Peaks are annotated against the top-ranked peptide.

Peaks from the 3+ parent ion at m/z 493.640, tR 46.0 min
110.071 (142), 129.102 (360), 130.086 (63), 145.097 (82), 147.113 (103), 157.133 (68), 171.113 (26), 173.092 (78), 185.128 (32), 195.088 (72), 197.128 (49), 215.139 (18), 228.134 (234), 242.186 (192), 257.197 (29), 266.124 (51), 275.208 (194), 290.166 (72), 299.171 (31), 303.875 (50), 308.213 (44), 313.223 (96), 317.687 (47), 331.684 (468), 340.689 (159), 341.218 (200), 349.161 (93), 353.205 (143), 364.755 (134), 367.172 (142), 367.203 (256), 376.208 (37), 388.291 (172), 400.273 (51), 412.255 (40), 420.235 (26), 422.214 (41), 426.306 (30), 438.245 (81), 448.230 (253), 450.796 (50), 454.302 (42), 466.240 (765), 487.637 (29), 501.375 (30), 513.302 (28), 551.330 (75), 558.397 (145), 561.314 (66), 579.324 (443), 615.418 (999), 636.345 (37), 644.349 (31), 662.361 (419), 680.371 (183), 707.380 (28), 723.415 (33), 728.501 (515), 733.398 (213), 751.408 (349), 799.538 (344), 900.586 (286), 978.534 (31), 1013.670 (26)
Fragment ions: 147.113 = y(1) +K, 275.208 = y(2) +K, 388.291 = y(3) +L, 501.375 = y(4) +I, 558.397 = y(5) +G, 615.418 = y(6) +G, 308.213 = y(6)²⁺, 728.501 = y(7) +L, 364.755 = y(7)²⁺, 799.538 = y(8) +A, 400.273 = y(8)²⁺, 900.586 = y(9) +T, 450.796 = y(9)²⁺, 1013.670 = y(10) +L, 195.088 = b(2) +HG, 266.124 = b(3) +A, 367.172 = b(4) +T, 466.240 = b(5) +V, 579.324 = b(6) +L, 290.166 = b(6)²⁺, 680.371 = b(7) +T, 340.689 = b(7)²⁺, 751.408 = b(8) +A, 376.208 = b(8)²⁺, 978.534 = b(11) +LGG, 129.102 = y(1)-H2O, 130.086 = y(1)-NH3, 257.197 = y(2)-H2O, 349.161 = b(4)-H2O, 448.230 = b(5)-H2O, 561.314 = b(6)-H2O, 662.361 = b(7)-H2O, 331.684 = b(7)-H2O²⁺, 733.398 = b(8)-H2O, 367.203 = b(8)-H2O²⁺, 438.245 = a(5), 551.330 = a(6), 723.415 = a(8), 487.637 = precursor-H2O³⁺, 145.097 = AT-CO internal, 157.133 = AL-CO internal, 171.113 = LG internal, 173.092 = AT internal, 185.128 = AL internal, 197.128 = LT-H2O internal, 215.139 = LT internal, 228.134 = LGG internal, 242.186 = LK internal, 299.171 = ALGG internal, 341.218 = LGGI internal, 110.071 = imm(H)
Rank 1: HGATVLTALGGILKK
Confidence: 99%
Modifications: none
Formula: C67H119N19O18
Matched intensity: 93%
Backbone bonds with an ion: 13 of 14
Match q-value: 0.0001
Protein match: Myoglobin (MB, P02144)
Protein positions: 65-79
Taxon: Homo sapiens
Stretches of unproven order: H1-G2

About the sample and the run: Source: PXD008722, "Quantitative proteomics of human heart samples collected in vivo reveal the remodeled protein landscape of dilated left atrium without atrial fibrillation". The biological material was derived from Homo sapiens. Deep label-free proteomics of cardiac biopsies taken during mitral valve surgery from patients with mitral valve regurgitation and dilated left atrium but no atrial fibrillation, comparing right atrium, left atrium and left ventricle. These runs cover only right atrial biopsies from three individuals, each pre-fractionated into 12 high-pH fractions. The sample: material: right atrium biopsy; clinical group: mitral valve regurgitation; fraction: 7. enzyme=trypsin. Tandem mass spectra were obtained on Q Exactive by means of HCD fragmentation.